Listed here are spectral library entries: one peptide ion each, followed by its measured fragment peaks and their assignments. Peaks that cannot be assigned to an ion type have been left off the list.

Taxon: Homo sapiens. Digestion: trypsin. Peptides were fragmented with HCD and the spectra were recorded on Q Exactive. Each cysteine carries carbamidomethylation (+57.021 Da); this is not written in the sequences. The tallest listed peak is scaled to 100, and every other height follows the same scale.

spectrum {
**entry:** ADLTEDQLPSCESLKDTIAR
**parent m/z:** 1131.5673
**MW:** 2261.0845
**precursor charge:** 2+
mz;Relative intensity;Ion
175.12;4.8;y1
231.10;1.8;internal TE
242.15;1.1;internal QL
246.16;2.8;y2
300.16;3.0;b3
383.20;3.4;b4-H2O
401.21;4.9;b4
460.29;8.5;y4
512.24;3.6;b5-H2O
530.25;3.4;b5
575.32;4.9;y5
627.27;3.0;b6-H2O
645.27;4.3;b6
703.41;2.6;y6
745.39;3.9;y13²⁺
755.33;5.8;b7-H2O
773.34;11.7;b7
800.41;1.5;y14-H2O²⁺
800.91;4.0;y14-NH3²⁺
816.50;1.9;y7
866.93;2.6;y15²⁺
868.42;5.9;b8-H2O
886.43;10.7;b8
981.97;2.3;y17²⁺
1032.57;1.8;y9
1038.53;6.0;y18²⁺
1122.53;5.0;prec-H2O²⁺
1192.58;2.6;y10
1279.63;3.9;y11
1358.66;2.3;y12-H2O
1359.67;4.6;y12-NH3
1376.68;100.0;y12
1489.76;11.8;y13
1732.82;4.9;y15
}
Conf.: very strong, 99%

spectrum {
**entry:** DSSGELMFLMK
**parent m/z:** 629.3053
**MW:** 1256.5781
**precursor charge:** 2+
mz;Relative intensity;Ion
88.04;16.2;a1
102.06;17.2;immonium E
104.05;69.9;immonium M
117.07;6.4;internal SG-CO
120.08;47.2;immonium F
129.10;38.2;y1-H2O
130.09;19.5;y1-NH3
145.06;20.0;internal SG
147.11;55.6;y1
175.07;100.0;a2
185.06;31.5;b2-H2O
187.07;11.9;internal GE
203.07;44.7;b2
217.14;8.8;internal LM-CO
233.17;15.1;internal FL-CO
245.14;10.5;internal LM
260.14;4.9;y2-H2O
261.16;12.6;internal FL
272.09;30.9;b3-H2O
274.11;24.1;internal SGE
278.16;45.8;y2
300.16;9.8;internal GEL
329.11;14.0;b4-H2O
347.12;4.8;b4
391.24;28.9;y3
392.20;26.6;internal LMF
505.29;8.2;internal LMFL
519.27;9.0;y9-H2O²⁺
538.31;48.4;y4
669.35;52.8;y5
782.43;64.3;y6
911.48;23.2;y7
968.51;55.2;y8
1055.53;40.6;y9
}
Conf.: very strong, 99%

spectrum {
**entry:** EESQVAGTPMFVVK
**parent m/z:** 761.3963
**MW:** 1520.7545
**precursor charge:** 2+
mz;Relative intensity;Ion
120.08;12.2;immonium F
129.10;28.4;y1-H2O
130.09;15.1;y1-NH3
147.11;33.4;y1
228.14;14.6;internal VAG
231.10;17.7;a2
241.08;24.1;b2-H2O
246.18;12.2;y2
259.10;24.6;b2
315.17;14.4;internal SQV
327.13;17.7;internal ESQ-H2O
328.12;19.8;b3-H2O
345.15;19.0;internal ESQ
345.25;9.2;y3
376.17;12.8;internal PMF
456.18;30.3;b4-H2O
474.19;13.1;b4
475.24;16.7;internal PMFV
492.32;8.3;y4
555.24;17.3;b5-H2O
573.25;11.4;b5
720.42;41.5;y6
752.87;8.0;prec-NH3²⁺
821.46;8.8;y7
878.49;53.8;y8
931.52;10.4;y9-H2O
949.53;100.0;y9
1048.59;36.0;y10
}
Conf.: very strong, 99%